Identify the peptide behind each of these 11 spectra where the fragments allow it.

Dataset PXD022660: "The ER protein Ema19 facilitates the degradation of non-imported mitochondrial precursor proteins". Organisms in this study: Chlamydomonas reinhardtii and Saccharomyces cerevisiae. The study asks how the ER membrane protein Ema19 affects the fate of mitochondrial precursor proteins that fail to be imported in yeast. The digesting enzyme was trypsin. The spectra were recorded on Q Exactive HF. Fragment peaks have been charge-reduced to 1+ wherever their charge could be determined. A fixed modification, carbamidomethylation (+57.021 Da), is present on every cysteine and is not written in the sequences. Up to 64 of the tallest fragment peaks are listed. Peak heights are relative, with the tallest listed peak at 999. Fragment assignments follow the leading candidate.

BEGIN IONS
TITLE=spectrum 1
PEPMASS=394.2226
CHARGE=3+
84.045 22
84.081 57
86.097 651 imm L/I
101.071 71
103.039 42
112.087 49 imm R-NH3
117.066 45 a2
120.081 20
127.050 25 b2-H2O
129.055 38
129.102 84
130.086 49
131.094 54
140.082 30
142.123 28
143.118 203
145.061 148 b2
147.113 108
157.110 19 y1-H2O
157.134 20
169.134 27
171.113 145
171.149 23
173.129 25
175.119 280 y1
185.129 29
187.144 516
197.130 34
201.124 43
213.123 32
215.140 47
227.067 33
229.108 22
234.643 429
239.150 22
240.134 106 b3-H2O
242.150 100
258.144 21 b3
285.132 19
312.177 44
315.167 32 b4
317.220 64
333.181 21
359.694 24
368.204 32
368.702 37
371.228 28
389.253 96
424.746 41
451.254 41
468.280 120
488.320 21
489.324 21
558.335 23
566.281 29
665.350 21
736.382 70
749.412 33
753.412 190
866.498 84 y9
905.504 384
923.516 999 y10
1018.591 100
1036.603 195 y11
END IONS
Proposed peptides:
* SGIGPAAAPAGRR (prob. 70%)
* something unlisted (prob. 30%)
Observed mass: 1179.646 Da

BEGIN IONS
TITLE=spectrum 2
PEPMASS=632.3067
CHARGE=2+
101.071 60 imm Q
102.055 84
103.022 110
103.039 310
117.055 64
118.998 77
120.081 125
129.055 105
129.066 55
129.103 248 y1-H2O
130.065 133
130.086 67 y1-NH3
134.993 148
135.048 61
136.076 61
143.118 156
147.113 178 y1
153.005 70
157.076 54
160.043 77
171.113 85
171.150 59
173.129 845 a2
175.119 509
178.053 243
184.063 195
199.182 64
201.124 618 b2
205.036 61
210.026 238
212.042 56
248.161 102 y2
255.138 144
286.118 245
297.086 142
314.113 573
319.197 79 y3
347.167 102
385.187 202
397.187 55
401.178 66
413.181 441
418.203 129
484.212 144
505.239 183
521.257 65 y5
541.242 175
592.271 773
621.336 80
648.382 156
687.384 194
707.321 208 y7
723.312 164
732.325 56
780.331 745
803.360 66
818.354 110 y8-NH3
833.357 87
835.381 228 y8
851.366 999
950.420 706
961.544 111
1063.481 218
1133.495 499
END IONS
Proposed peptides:
* SLLDQDASDATK (prob. 99%)
Mods: none | Precursor mass error: -0.1 ppm | Bonds covered: 7 of 11 | Protein match: Putative mitochondrial carnitine O-acetyltransferase (YAT1, P80235) | Observed mass: 1262.599 Da

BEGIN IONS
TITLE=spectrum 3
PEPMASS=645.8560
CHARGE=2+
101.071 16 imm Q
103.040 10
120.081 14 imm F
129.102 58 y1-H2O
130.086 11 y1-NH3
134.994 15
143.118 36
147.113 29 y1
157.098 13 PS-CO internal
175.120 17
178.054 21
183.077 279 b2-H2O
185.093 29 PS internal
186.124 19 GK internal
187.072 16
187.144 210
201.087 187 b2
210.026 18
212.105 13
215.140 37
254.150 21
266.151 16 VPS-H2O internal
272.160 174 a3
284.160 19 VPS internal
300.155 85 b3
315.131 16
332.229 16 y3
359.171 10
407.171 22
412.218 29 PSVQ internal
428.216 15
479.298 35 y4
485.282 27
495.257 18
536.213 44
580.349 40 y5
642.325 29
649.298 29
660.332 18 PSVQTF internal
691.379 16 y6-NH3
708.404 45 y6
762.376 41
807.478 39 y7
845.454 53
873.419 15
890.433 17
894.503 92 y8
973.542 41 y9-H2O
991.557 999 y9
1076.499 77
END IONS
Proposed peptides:
* [+42.0106]-SAVPSVQTFGKK (prob. 99%)
Mods: acetylation on the N-terminus | Precursor mass error: -0.4 ppm | Bonds covered: 9 of 11 | Protein match: Small ribosomal subunit protein uS9A (RPS16A, P0CX51) | Observed mass: 1289.697 Da

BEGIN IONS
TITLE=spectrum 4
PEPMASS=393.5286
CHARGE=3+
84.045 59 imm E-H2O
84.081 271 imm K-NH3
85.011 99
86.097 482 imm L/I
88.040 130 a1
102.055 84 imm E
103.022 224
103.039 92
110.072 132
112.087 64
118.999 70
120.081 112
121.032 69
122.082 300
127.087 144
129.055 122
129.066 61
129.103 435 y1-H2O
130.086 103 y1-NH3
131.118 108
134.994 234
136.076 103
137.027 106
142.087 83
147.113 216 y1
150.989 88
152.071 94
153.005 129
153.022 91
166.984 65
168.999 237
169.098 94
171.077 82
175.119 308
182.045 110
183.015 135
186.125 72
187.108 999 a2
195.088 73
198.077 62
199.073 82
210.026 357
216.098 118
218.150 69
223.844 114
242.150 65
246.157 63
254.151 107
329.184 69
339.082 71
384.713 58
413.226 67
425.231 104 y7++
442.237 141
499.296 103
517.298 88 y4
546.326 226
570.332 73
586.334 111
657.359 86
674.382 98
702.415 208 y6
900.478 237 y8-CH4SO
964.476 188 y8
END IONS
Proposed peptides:
* DVDM[+15.9949]GKLQEK (prob. 99%)
Mods: oxidation on M4 | Precursor mass error: -0.8 ppm | Bonds covered: 5 of 9 | Protein match: Nuclear segregation protein BFR1 (BFR1, P38934) | Observed mass: 1177.564 Da

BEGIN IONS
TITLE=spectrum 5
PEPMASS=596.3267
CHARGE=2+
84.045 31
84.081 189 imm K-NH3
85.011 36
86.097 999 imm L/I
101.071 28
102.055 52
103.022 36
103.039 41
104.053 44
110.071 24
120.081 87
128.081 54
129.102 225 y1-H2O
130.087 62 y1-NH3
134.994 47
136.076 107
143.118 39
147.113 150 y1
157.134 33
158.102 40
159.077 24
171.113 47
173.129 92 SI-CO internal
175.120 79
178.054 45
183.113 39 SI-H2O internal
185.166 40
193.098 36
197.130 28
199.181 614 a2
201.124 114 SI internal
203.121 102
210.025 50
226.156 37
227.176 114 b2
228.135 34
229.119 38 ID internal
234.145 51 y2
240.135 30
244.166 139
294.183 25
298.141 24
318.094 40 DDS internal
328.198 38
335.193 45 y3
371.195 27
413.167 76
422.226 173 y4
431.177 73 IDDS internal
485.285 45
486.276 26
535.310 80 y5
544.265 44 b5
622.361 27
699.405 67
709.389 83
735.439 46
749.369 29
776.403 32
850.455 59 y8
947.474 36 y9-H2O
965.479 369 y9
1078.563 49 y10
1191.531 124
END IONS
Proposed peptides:
* IIDDSIISTSK (prob. 99%)
Mods: none | Precursor mass error: -0.5 ppm | Bonds covered: 9 of 10 | Protein match: Vacuole transporter chaperone complex subunit 5 (VTC5, P38966) | Observed mass: 1190.639 Da

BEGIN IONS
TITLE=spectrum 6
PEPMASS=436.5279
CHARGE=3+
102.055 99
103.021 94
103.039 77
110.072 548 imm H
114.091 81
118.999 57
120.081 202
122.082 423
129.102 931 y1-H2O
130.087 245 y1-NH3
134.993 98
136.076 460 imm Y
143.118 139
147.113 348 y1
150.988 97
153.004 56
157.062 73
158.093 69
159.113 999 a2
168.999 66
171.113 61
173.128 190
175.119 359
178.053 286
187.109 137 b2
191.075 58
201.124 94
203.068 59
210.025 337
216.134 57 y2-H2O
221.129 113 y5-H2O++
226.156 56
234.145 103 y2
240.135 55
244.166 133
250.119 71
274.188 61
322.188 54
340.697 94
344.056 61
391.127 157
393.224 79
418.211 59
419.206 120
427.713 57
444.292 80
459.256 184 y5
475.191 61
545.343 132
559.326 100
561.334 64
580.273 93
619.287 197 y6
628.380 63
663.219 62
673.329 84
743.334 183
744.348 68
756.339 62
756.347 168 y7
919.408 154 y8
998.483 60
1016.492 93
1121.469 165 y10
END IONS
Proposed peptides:
* SVSDYHCPGASK (prob. 99%)
Mods: only the fixed ones | Precursor mass error: +0.5 ppm | Bonds covered: 7 of 11 | Protein match: Transmembrane 9 superfamily member 3 (TMN3, P40071) | Observed mass: 1306.562 Da

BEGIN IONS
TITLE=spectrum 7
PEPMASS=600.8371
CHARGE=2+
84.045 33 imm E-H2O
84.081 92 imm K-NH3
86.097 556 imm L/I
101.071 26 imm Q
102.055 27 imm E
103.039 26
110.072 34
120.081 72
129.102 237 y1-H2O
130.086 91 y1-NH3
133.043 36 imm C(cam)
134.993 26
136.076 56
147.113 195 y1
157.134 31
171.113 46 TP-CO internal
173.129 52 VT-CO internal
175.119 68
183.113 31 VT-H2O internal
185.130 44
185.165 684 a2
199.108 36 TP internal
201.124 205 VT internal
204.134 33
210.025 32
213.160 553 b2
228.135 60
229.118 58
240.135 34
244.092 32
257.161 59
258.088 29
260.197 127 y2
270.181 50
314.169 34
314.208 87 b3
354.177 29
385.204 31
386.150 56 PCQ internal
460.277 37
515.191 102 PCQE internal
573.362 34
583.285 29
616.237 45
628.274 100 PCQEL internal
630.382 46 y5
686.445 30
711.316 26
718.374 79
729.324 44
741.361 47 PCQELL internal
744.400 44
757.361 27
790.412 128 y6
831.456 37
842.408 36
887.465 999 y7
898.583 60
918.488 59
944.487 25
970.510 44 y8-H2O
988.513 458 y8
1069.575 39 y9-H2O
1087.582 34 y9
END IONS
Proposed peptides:
* IVTPCQELLK (prob. 99%)
Mods: only the fixed ones | Precursor mass error: +1.0 ppm | Bonds covered: 7 of 9 | Protein match: Reduced viability upon starvation protein 167 (RVS167, P39743) | Observed mass: 1199.660 Da

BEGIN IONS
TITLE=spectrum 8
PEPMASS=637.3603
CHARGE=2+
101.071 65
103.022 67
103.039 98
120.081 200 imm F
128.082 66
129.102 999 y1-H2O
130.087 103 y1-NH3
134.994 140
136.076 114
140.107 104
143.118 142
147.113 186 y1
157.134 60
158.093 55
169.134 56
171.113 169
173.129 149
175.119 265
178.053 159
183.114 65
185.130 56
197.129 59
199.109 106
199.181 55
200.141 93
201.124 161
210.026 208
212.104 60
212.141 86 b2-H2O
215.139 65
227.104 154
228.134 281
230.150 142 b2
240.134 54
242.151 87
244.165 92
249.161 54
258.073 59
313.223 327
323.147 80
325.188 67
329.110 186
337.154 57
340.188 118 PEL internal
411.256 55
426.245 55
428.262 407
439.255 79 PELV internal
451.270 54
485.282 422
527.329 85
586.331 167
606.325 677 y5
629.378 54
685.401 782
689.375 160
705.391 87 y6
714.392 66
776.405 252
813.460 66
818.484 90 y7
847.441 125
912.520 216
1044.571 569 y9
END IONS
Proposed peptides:
* TKPELVPNFTK (prob. 99%)
Mods: none | Precursor mass error: -1.4 ppm | Bonds covered: 5 of 10 | Protein match: FACT complex subunit SPT16 (SPT16, P32558) | Observed mass: 1272.706 Da

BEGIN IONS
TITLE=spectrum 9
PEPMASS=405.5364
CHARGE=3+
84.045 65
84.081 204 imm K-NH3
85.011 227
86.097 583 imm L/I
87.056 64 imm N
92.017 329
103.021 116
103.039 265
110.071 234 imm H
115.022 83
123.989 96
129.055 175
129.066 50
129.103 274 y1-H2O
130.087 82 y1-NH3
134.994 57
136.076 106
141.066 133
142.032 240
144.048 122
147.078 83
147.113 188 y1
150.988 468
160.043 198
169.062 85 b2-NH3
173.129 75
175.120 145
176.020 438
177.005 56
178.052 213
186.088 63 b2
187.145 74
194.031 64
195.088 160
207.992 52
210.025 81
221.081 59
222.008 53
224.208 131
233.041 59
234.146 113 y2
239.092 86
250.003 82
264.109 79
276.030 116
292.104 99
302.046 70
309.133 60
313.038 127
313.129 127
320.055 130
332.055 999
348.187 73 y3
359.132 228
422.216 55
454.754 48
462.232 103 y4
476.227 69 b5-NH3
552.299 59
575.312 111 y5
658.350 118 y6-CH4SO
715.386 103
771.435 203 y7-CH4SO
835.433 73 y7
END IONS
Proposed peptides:
* ANGHLM[+15.9949]LNNSK (prob. 99%)
Mods: oxidation on M6 | Precursor mass error: +0.0 ppm | Bonds covered: 7 of 10 | Protein match: Leucine--tRNA ligase, cytoplasmic (CDC60, P26637) | Observed mass: 1213.587 Da

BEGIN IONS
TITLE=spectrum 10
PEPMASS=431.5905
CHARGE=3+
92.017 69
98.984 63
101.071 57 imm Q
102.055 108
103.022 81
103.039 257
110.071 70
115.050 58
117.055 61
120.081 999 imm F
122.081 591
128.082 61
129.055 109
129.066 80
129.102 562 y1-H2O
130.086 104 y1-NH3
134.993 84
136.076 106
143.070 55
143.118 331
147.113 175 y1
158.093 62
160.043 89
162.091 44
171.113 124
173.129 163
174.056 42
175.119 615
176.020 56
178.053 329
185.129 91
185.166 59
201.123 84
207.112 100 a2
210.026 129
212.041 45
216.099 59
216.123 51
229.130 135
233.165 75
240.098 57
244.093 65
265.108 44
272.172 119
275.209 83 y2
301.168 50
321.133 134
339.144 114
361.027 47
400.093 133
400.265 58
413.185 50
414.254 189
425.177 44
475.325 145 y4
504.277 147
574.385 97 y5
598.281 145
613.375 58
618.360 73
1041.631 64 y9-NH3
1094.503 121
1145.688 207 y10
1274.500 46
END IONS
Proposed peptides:
* FSQDKIVSIKK (prob. 99%)
Mods: none | Precursor mass error: -0.2 ppm | Bonds covered: 5 of 10 | Protein match: Histidine biosynthesis trifunctional protein (HIS4, P00815) | Observed mass: 1291.750 Da

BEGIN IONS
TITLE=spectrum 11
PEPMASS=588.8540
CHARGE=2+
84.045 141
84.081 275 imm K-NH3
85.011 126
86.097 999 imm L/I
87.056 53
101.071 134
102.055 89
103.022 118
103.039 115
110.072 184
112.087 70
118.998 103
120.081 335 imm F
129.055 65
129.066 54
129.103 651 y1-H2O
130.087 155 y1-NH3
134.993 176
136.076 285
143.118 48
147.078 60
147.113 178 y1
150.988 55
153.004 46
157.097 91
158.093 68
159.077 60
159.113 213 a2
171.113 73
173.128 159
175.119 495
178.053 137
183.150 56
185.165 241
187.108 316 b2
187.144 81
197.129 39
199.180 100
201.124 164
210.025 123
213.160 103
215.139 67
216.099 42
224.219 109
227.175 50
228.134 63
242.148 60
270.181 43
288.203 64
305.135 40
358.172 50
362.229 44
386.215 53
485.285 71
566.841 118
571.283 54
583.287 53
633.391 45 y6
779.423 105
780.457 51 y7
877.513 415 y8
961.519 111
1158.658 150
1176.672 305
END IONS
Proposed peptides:
* SVLPFSITGKK (prob. 99%)
Mods: none | Precursor mass error: +1.7 ppm | Bonds covered: 5 of 10 | Protein match: Lysophosphatidic acid:oleoyl-CoA acyltransferase 1 (LOA1, Q06508) | Observed mass: 1175.693 Da